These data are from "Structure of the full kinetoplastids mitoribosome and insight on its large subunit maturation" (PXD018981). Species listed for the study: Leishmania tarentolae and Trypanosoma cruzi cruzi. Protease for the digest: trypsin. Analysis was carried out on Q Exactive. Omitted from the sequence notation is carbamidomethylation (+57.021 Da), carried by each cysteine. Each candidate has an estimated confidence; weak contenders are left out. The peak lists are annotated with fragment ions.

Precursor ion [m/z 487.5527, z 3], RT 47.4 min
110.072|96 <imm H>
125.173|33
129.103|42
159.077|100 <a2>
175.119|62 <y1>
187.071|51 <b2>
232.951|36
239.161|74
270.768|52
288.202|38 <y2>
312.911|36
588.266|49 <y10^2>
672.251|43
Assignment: DAVSSCHSAEELR [0.90]
Modifications: only the fixed ones
Calculated monoisotopic mass: 1459.6362 Da
Explained intensity: 56%
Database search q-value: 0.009
Protein match: SAM-dependent MTase RsmB/NOP-type domain-containing protein (LtaPh_1712800, A0A640KE08)
Protein's organism: Leishmania tarentolae
Measured neutral mass: 1459.636 Da
Order taken from the database: D1-A2, S4-E11